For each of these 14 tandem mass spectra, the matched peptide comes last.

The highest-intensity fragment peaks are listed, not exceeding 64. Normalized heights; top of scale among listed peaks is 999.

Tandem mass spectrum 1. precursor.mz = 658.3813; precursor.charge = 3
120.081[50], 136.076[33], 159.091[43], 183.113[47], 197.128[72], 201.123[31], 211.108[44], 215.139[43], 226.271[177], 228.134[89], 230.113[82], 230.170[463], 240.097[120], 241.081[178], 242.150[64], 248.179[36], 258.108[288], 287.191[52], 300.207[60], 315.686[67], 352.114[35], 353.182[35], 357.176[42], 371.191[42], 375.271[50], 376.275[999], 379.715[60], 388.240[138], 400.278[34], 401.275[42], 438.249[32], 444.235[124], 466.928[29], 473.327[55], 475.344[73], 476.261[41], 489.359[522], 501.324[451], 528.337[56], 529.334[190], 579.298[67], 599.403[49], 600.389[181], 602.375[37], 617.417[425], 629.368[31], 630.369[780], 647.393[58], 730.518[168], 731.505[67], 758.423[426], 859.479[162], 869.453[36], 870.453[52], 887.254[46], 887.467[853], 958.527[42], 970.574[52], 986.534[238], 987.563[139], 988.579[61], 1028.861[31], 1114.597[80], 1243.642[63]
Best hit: [+229.1629]-GTLEQEVQELQLK[+229.1629] (almost certain)
Chemical formula: C81[13C]8H151N19[15N]2O28
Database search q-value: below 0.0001
Ion assignments:
  197.128 internal TL-H2O
  215.139 internal TL
  228.134 internal VQ
  230.113 internal EQ-CO
  230.170 cleaved tag
  240.097 internal EQ-H2O
  242.150 internal LQ
  258.108 internal EQ
  287.191 b1
  353.182 internal LEQ-H2O
  357.176 internal QEV
  371.191 internal LEQ
  376.275 y1
  388.240 b2
  473.327 a3
  489.359 y2
  501.324 b3
  600.389 y3-NH3
  602.375 a4
  617.417 y3
  630.369 b4
  758.423 b5
  869.453 b6-H2O
  887.467 b6
  970.574 y6-NH3
  986.534 b7
  1114.597 b8
  1243.642 b9

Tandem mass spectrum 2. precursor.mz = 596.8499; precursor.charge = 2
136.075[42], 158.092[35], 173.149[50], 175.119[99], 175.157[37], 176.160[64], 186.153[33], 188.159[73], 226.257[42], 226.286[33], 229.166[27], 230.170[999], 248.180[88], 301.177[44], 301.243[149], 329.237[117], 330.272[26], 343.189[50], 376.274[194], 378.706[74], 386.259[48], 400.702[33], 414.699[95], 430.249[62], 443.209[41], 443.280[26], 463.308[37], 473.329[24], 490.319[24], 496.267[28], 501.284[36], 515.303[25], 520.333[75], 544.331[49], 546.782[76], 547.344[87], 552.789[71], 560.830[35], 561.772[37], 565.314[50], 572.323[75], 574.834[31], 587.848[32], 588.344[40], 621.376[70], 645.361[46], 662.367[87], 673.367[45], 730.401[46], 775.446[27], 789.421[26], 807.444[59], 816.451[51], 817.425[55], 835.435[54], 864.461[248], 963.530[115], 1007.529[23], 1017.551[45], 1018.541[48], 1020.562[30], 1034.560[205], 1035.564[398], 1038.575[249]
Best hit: [+229.1629]-VGGETGSK[+229.1629] (almost certain)
Chemical formula: C45[13C]8H91N11[15N]2O17
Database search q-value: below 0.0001
Ion assignments:
  230.170 cleaved tag
  301.243 a1
  329.237 b1
  376.274 y1
  386.259 b2
  443.280 b3
  463.308 y2
  520.333 y3
  544.331 a4
  572.323 b4
  587.848 p-H2O²⁺
  588.344 p-NH3²⁺
  621.376 y4
  673.367 b5
  730.401 b6
  789.421 y6-H2O
  807.444 y6
  817.425 b7
  864.461 y7

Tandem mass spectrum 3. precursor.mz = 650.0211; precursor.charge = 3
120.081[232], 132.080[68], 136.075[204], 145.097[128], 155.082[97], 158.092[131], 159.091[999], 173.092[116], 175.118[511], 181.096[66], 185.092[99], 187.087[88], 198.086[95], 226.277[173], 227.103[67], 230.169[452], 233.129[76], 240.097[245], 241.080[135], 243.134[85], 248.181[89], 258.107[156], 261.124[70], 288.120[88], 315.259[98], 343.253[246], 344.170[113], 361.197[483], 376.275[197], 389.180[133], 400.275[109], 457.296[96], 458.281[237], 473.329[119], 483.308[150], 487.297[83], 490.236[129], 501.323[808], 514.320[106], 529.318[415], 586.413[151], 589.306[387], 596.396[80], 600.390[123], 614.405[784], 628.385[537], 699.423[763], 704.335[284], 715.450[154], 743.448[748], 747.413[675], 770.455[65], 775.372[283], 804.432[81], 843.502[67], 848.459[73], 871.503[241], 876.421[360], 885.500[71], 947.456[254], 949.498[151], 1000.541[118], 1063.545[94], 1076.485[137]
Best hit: [+229.1629]-IDAVAWNTTPYQLAR (almost certain)
Chemical formula: C86[13C]4H139N22[15N]O25
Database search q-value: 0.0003
Ion assignments:
  136.075 imm. Y
  158.092 y1-NH3
  159.091 imm. W
  175.118 y1
  230.169 cleaved tag
  233.129 internal PY-CO
  261.124 internal PY
  315.259 a1
  343.253 b1
  389.180 internal PYQ
  458.281 b2
  487.297 y4
  501.323 a3
  529.318 b3
  600.390 a4
  628.385 b4
  699.423 b5
  747.413 y6
  848.459 y7
  885.500 b6
  1063.545 y9

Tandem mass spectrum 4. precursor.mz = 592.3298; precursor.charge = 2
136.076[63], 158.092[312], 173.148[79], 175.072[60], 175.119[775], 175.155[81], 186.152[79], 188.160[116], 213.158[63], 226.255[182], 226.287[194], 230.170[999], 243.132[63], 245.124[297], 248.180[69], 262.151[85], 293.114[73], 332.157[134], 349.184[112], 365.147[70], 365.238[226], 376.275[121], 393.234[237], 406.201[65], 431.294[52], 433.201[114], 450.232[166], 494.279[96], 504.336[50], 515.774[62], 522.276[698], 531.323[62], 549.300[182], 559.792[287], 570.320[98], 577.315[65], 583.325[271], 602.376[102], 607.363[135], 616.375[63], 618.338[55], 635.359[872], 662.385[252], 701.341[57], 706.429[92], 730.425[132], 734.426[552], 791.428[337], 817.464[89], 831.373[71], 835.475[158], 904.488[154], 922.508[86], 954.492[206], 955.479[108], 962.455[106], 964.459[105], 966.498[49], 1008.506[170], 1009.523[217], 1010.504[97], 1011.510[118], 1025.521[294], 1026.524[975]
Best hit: [+229.1629]-YELVTSSR (almost certain)
Chemical formula: C49[13C]4H87N12[15N]O17
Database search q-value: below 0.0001
Ion assignments:
  136.076 imm. Y
  158.092 y1-NH3
  175.072 internal SS
  175.119 y1
  213.158 internal LV
  230.170 cleaved tag
  243.132 internal EL
  245.124 y2-NH3
  262.151 y2
  332.157 y3-NH3
  349.184 y3
  365.238 a1
  393.234 b1
  433.201 y4-NH3
  450.232 y4
  494.279 a2
  522.276 b2
  549.300 y5
  583.325 p-H2O²⁺
  607.363 a3
  635.359 b3
  662.385 y6
  706.429 a4
  734.426 b4
  791.428 y7
  817.464 b5-H2O
  835.475 b5
  904.488 b6-H2O
  922.508 b6

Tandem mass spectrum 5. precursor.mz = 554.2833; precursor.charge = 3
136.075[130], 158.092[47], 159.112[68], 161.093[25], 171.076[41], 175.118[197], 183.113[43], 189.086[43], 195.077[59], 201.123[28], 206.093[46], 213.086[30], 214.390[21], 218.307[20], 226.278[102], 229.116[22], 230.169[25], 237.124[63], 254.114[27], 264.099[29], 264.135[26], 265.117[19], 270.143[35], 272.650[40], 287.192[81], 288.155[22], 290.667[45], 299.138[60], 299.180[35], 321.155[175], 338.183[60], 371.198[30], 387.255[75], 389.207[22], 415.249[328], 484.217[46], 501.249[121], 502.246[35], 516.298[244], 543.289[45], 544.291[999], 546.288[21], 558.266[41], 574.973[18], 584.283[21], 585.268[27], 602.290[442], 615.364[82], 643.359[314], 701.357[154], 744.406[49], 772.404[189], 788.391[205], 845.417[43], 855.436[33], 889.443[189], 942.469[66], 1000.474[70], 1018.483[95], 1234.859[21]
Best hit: [+229.1629]-GQEVETSVTYYR (almost certain)
Chemical formula: C70[13C]4H114N17[15N]O25
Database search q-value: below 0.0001
Ion assignments:
  136.075 imm. Y
  158.092 y1-NH3
  161.093 internal TS-CO
  171.076 internal TS-H2O
  175.118 y1
  183.113 internal VT-H2O
  189.086 internal TS
  201.123 internal VT
  229.116 internal EV
  230.169 cleaved tag
  237.124 internal TY-CO
  265.117 internal TY
  270.143 internal TSV-H2O
  287.192 b1
  288.155 internal TSV
  321.155 y2-NH3
  338.183 y2
  387.255 a2
  415.249 b2
  484.217 y3-NH3
  501.249 y3
  516.298 a3
  544.291 b3
  584.283 y4-H2O
  585.268 y4-NH3
  602.290 y4
  615.364 a4
  643.359 b4
  701.357 y5
  744.406 a5
  772.404 b5
  788.391 y6
  855.436 b6-H2O
  889.443 y7
  942.469 b7-H2O
  1000.474 y8-H2O
  1018.483 y8

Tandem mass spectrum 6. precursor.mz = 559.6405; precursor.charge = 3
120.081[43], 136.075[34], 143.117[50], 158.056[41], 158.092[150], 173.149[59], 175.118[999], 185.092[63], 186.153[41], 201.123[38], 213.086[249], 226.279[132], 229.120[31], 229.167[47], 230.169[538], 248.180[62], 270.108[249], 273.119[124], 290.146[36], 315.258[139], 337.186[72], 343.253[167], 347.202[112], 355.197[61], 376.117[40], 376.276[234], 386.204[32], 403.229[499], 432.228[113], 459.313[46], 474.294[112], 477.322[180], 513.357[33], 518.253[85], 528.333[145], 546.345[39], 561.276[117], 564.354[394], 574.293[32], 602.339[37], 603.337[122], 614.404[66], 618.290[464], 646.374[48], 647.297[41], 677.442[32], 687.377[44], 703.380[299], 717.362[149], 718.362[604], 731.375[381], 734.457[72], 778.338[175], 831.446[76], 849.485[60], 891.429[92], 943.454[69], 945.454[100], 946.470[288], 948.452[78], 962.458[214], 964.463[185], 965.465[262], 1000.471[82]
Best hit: [+229.1629]-SDEGLPDGLSTK[+229.1629] (almost certain)
Chemical formula: C66[13C]8H123N15[15N]2O26
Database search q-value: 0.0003
Ion assignments:
  230.169 cleaved tag
  270.108 internal PDG
  376.276 y1
  432.228 b2
  459.313 y2-H2O
  477.322 y2
  546.345 y3-H2O
  564.354 y3
  618.290 b4
  677.442 y4
  703.380 a5
  731.375 b5
  734.457 y5
  849.485 y6
  943.454 b7
  1000.471 b8

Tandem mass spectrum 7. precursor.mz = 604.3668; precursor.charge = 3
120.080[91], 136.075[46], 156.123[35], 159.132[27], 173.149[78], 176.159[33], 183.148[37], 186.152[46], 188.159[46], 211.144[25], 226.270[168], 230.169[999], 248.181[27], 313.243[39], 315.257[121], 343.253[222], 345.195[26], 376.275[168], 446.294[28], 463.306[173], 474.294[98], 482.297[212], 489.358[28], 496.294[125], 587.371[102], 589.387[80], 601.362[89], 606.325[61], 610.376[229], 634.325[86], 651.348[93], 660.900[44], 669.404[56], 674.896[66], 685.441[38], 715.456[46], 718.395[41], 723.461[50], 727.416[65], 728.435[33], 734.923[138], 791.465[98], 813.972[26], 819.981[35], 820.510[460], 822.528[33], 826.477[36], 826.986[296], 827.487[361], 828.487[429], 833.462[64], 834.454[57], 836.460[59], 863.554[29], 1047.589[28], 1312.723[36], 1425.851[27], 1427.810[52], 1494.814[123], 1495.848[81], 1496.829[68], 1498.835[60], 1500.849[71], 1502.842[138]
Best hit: [+229.1629]-LMC[+57.0215]K[+229.1629]PIFSK[+229.1629] (almost certain)
Chemical formula: C75[13C]12H146N15[15N]3O18S2
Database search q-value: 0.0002
Ion assignments:
  120.080 imm. F
  230.169 cleaved tag
  315.257 a1
  343.253 b1
  376.275 y1
  446.294 a2
  463.306 y2
  474.294 b2
  496.294 b4²⁺
  589.387 y6²⁺
  601.362 b6²⁺
  606.325 a3
  610.376 y3
  634.325 b3
  669.404 y7²⁺
  674.896 b7²⁺
  723.461 y4
  728.435 internal C[+57.0215]K[+229.1629]PI
  734.923 y8²⁺
  820.510 y5

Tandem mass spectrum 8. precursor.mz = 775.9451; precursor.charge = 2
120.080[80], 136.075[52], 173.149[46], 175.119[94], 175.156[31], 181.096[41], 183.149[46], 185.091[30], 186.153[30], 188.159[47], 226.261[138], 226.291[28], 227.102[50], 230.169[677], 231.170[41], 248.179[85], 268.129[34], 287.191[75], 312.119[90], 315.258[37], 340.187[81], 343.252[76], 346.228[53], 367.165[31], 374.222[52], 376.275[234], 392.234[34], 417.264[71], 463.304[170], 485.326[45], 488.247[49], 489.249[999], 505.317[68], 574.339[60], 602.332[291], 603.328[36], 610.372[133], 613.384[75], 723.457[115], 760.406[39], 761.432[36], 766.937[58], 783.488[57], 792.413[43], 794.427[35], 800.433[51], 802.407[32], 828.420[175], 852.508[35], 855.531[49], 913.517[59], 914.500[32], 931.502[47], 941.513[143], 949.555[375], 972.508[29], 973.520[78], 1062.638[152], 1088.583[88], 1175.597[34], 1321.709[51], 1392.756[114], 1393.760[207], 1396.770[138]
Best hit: [+229.1629]-GSDLPELFSK[+229.1629] (almost certain)
Chemical formula: C65[13C]8H117N13[15N]2O21
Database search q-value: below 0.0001
Ion assignments:
  120.080 imm. F
  227.102 internal PE
  230.169 cleaved tag
  287.191 b1
  340.187 internal LPE
  346.228 a2
  374.222 b2
  376.275 y1
  463.304 y2
  489.249 b3
  574.339 a4
  602.332 b4
  610.372 y3
  723.457 y4
  766.937 p-H2O²⁺
  800.433 a6
  828.420 b6
  852.508 y5
  913.517 a7
  941.513 b7
  949.555 y6
  1062.638 y7
  1088.583 b8
  1175.597 b9

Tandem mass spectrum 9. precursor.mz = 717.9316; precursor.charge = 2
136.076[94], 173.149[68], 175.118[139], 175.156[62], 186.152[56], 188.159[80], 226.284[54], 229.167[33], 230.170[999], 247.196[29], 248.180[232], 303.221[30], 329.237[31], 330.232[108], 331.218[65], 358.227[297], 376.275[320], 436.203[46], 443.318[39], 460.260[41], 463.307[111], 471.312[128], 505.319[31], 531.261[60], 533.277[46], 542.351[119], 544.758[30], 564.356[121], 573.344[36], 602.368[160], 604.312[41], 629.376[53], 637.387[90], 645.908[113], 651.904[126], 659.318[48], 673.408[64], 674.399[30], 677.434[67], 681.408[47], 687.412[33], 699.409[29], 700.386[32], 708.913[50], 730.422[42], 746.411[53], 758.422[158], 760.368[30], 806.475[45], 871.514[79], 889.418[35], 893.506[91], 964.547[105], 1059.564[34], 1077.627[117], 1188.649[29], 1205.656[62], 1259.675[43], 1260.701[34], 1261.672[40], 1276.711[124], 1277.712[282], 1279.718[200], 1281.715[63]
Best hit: [+229.1629]-QLASEITSK[+229.1629] (almost certain)
Chemical formula: C57[13C]8H113N13[15N]2O20
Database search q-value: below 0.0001
Ion assignments:
  230.170 cleaved tag
  330.232 a1
  358.227 b1
  376.275 y1
  443.318 a2
  463.307 y2
  471.312 b2
  542.351 b3
  564.356 y3
  629.376 b4
  677.434 y4
  708.913 p-H2O²⁺
  730.422 a5
  758.422 b5
  806.475 y5
  871.514 b6
  893.506 y6
  964.547 y7
  1077.627 y8

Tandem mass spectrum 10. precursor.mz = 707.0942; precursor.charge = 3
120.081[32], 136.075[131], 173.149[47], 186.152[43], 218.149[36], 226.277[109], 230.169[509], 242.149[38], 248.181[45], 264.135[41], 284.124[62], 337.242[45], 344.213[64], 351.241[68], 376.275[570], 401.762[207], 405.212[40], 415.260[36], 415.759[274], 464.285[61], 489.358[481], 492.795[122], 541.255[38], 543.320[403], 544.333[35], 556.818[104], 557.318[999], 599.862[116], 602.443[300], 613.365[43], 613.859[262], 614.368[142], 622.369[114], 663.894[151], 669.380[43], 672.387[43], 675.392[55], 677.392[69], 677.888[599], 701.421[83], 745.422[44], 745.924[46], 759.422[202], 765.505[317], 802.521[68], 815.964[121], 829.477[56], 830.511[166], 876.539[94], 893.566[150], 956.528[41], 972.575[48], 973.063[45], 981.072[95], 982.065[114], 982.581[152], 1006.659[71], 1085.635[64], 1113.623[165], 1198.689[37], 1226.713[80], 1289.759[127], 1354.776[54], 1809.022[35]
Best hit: [+229.1629]-NK[+229.1629]EPGEIQYLIK[+229.1629] (almost certain)
Chemical formula: C89[13C]12H166N19[15N]3O26
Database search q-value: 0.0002
Ion assignments:
  136.075 imm. Y
  230.169 cleaved tag
  242.149 internal IQ
  284.124 internal EPG
  344.213 b1
  351.241 b2²⁺
  376.275 y1
  405.212 internal IQY
  415.759 b3²⁺
  464.285 b4²⁺
  489.358 y2
  492.795 b5²⁺
  557.318 b6²⁺
  602.443 y3
  613.859 b7²⁺
  669.380 b8-NH3²⁺
  677.888 b8²⁺
  701.421 p-NH3³⁺
  759.422 b9²⁺
  765.505 y4
  802.521 a3
  815.964 b10²⁺
  830.511 b3
  876.539 y5-NH3
  893.566 y5
  1085.635 a6
  1113.623 b6
  1226.713 b7
  1289.759 y9
  1354.776 b8

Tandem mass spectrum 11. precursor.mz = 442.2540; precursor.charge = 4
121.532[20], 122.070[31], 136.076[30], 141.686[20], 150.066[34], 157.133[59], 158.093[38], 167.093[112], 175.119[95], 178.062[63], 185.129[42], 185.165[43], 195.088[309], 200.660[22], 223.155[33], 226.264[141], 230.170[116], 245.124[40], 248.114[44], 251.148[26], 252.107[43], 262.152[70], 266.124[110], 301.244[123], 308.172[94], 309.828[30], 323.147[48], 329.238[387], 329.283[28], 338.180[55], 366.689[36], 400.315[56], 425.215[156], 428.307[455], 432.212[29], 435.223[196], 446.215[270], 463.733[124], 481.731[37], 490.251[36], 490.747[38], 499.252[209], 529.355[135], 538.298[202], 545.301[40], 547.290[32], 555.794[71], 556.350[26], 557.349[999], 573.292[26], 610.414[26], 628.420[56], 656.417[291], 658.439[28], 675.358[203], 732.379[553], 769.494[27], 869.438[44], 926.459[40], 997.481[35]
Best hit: [+229.1629]-VVEVLAGHGHLYSR (almost certain)
Chemical formula: C77[13C]4H129N22[15N]O21
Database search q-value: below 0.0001
Ion assignments:
  136.076 imm. Y
  157.133 internal LA-CO
  158.093 y1-NH3
  167.093 internal GH-CO
  175.119 y1
  185.129 internal LA
  195.088 internal GH
  223.155 internal HL-CO
  230.170 cleaved tag
  245.124 y2-NH3
  251.148 internal HL
  252.107 internal GHG
  262.152 y2
  266.124 internal AGH
  301.244 a1
  308.172 internal GHL
  323.147 internal AGHG
  329.238 b1
  338.180 y5²⁺
  366.689 y6²⁺
  400.315 a2
  425.215 y3
  428.307 b2
  435.223 y7²⁺
  463.733 y8²⁺
  490.251 y9-H2O²⁺
  499.252 y9²⁺
  529.355 a3
  538.298 y4
  555.794 y10²⁺
  557.349 b3
  628.420 a4
  656.417 b4
  675.358 y5
  732.379 y6
  869.438 y7
  926.459 y8

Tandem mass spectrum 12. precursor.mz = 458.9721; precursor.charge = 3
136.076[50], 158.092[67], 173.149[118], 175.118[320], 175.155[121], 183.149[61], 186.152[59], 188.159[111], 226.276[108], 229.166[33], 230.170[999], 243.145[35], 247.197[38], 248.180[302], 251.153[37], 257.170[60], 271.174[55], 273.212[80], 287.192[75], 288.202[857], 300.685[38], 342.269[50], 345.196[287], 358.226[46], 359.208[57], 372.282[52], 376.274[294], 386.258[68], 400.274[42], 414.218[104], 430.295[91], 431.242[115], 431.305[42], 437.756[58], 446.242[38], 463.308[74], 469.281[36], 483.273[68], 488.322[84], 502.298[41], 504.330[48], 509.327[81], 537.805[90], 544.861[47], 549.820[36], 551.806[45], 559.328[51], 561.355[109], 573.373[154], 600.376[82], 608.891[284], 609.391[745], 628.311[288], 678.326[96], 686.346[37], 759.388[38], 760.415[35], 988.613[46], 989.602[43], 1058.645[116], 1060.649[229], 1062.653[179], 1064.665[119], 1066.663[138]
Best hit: [+229.1629]-GLGK[+229.1629]GGAK[+229.1629] (highly likely)
Chemical formula: C53[13C]12H114N13[15N]3O15
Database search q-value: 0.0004
Ion assignments:
  230.170 cleaved tag
  287.192 b1
  372.282 a2
  376.274 y1
  400.274 b2
  488.322 y6²⁺
  504.330 y3
  544.861 y7²⁺
  561.355 y4

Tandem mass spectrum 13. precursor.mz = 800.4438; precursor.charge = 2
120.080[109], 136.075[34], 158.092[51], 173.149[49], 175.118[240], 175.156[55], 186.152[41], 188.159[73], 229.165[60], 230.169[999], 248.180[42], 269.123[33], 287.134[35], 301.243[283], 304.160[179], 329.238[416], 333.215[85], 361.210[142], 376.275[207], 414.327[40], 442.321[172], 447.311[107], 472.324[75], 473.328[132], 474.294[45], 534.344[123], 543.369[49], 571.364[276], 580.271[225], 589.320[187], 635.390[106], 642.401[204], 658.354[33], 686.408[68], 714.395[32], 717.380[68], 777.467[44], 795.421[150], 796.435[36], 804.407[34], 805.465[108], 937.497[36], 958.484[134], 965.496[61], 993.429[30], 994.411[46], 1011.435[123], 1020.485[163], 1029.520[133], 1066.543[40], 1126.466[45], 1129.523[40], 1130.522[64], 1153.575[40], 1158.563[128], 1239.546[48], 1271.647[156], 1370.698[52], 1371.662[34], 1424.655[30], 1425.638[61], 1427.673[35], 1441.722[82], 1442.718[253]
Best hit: [+229.1629]-VIEAYC[+57.0215]TSAK[+229.1629] (almost certain)
Chemical formula: C65[13C]8H120N14[15N]2O21S
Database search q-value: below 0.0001
Ion assignments:
  136.075 imm. Y
  230.169 cleaved tag
  301.243 a1
  329.238 b1
  376.275 y1
  414.327 a2
  442.321 b2
  447.311 y2
  534.344 y3
  543.369 a3
  571.364 b3
  635.390 y4
  642.401 b4
  777.467 a5
  795.421 y5
  805.465 b5
  937.497 a6
  958.484 y6
  965.496 b6
  1029.520 y7
  1066.543 b7
  1153.575 b8
  1158.563 y8
  1271.647 y9

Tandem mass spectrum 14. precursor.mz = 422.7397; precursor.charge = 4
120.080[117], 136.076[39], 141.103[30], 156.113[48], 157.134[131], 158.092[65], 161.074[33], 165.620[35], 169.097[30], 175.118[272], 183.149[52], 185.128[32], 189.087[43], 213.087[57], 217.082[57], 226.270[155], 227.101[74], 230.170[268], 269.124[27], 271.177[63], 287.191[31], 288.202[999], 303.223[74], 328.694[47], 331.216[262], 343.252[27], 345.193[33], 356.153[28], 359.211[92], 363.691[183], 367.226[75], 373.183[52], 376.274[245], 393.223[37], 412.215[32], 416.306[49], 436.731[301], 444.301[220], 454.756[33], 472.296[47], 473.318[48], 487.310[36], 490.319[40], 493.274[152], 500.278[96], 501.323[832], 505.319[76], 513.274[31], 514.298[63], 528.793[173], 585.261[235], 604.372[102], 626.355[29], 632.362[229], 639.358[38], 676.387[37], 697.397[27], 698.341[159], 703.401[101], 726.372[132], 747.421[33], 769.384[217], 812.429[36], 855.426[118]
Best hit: [+229.1629]-TLGMAISERPDLR (almost certain)
Chemical formula: C69[13C]4H127N20[15N]O22S
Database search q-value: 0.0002
Ion assignments:
  157.134 internal AI-CO
  158.092 y1-NH3
  175.118 y1
  185.128 internal AI
  189.087 internal SE-CO
  213.087 internal PD
  217.082 internal SE
  230.170 cleaved tag
  271.177 y2-NH3
  288.202 y2
  303.223 a1
  328.694 y5²⁺
  331.216 b1
  373.183 internal SER
  416.306 a2
  436.731 y7²⁺
  444.301 b2
  493.274 y8²⁺
  500.278 y4
  501.323 b3
  528.793 y9²⁺
  632.362 b4
  639.358 y5-NH3
  703.401 b5
  855.426 y7-NH3

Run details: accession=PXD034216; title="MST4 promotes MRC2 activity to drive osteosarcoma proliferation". The sample is from Homo sapiens. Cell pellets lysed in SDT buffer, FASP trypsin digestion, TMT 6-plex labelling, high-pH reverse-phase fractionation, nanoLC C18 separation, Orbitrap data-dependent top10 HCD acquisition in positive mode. Sample details: strain: SaOS-2; material: osteosarcoma cells; tmt mix: MST4 overexpression and empty vector control, three replicates each. Digestion of the proteins employed trypsin. Fragmentation was carried out by HCD, with Orbitrap Fusion as the instrument.